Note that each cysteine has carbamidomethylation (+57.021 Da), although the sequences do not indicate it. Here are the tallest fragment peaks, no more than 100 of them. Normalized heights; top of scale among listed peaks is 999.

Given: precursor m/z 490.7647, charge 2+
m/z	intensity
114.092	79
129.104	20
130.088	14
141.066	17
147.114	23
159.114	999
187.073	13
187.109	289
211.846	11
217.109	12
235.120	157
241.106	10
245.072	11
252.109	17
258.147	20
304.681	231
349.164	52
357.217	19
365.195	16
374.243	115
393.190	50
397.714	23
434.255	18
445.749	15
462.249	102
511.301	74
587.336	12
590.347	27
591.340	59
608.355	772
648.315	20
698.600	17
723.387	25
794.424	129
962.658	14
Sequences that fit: {"SVADPHNLK": 0.99}
Modifications: none
Error: +6.3 ppm
Share of listed intensity explained: 89%
Cleavages seen: 6 of 8
Neutral mass: 979.515 Da
Order not shown by the fragments: S1-V2, N7-L8
Matched peaks: a2 (159.114) | y5 (608.355) | b2 (187.109) | y5^2 (304.681) | int(PH) (235.120) | y7 (794.424) | y3 (374.243) | int(PHNL) (462.249) | y4 (511.301) | int(PHN) (349.164) | y6 (723.387) | y1 (147.114) | y7^2 (397.714) | b3 (258.147) | y1-18 (129.104) | y3-17 (357.217) | int(HN) (252.109) | int(HNL) (365.195) | y1-17 (130.088) | int(AD) (187.073)

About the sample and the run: The biological source of the sample is Homo sapiens. Peptide fragmentation: HCD.